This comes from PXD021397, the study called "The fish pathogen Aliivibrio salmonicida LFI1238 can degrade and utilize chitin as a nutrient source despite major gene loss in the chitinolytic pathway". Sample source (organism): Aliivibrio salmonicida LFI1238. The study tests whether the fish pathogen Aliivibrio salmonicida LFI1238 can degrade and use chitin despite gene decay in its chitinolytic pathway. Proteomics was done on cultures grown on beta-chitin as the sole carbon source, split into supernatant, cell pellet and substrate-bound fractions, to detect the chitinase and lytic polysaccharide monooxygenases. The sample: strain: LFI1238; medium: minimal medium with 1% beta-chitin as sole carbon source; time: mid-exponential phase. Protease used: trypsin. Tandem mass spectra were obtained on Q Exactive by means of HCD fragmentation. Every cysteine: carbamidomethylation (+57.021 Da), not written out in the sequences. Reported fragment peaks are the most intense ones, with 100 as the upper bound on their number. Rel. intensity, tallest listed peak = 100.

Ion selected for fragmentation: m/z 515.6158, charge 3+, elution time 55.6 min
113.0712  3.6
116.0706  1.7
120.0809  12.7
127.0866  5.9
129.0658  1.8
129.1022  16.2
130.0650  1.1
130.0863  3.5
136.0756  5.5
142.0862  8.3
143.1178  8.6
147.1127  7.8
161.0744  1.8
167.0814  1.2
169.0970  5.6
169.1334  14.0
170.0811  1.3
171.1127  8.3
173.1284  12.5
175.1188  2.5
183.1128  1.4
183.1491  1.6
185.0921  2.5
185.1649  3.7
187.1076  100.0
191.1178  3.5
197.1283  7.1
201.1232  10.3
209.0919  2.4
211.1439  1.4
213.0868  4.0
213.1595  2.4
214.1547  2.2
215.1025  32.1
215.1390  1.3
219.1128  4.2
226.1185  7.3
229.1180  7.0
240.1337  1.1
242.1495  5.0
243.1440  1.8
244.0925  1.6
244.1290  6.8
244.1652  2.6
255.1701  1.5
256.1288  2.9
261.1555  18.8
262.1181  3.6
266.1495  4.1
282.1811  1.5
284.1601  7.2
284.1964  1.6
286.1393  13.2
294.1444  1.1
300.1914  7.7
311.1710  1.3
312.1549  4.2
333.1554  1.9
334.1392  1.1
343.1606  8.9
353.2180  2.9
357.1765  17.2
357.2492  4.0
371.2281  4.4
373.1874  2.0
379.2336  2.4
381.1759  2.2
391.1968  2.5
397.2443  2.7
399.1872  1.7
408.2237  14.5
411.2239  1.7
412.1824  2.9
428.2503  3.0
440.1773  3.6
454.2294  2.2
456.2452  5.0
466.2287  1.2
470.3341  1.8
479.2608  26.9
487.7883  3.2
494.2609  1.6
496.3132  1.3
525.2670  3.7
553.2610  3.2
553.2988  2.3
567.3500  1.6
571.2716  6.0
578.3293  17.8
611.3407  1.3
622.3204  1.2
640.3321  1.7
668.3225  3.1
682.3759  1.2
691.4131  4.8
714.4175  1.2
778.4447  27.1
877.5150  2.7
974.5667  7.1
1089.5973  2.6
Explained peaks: 147.1127 [y1], 261.1555 [y2], 408.2237 [y3], 479.2608 [y4], 240.1337 [y4(2+)], 578.3293 [y5], 691.4131 [y6], 778.4447 [y7], 877.5150 [y8], 974.5667 [y9], 487.7883 [y9(2+)], 1089.5973 [y10], 215.1025 [b2], 286.1393 [b3], 343.1606 [b4], 456.2452 [b5], 571.2716 [b6], 668.3225 [b7], 129.1022 [y1-H2O], 130.0863 [y1-NH3], 243.1440 [y2-H2O], 244.1290 [y2-NH3], 391.1968 [y3-NH3], 553.2610 [b6-H2O], 187.1076 [a2], 428.2503 [a5], 640.3321 [a7], 129.0658 [int. AG], 143.1178 [int. VA-CO], 169.1334 [int. PV-CO], 171.1127 [int. VA], 173.1284 [int. SL-CO], 183.1128 [int. SL-H2O], 185.0921 [int. DP-CO], 185.1649 [int. LV-CO], 191.1178 [int. AF-CO], 197.1283 [int. PV], 201.1232 [int. SL], 213.0868 [int. DP], 213.1595 [int. LV], 219.1128 [int. AF], 229.1180 [int. ID], 242.1495 [int. AGI], 262.1181 [int. FN], 266.1495 [int. PVS-H2O], 282.1811 [int. VSL-H2O], 284.1601 [int. PVS], 284.1964 [int. LVA], 300.1914 [int. VSL], 312.1549 [int. DPV], 333.1554 [int. AFN], 357.1765 [int. AGID], 371.2281 [int. SLVA], 397.2443 [int. PVSL], 399.1872 [int. DPVS], 496.3132 [int. PVSLV], 567.3500 [int. PVSLVA], 120.0809 [immonium F]
Candidate: DVAGIDPVSLVAFNK [99%]
Molecular formula: C70H113N17O22 | Monoisotopic mass: 1543.8246 Da | Matched intensity: 83% | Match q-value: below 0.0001 | Protein: Large ribosomal subunit protein uL4 (rplD, B6EPS6) | Protein's organism: Aliivibrio salmonicida | Neutral mass: 1543.826 Da | Order not fixed by the main ion series: D1-V2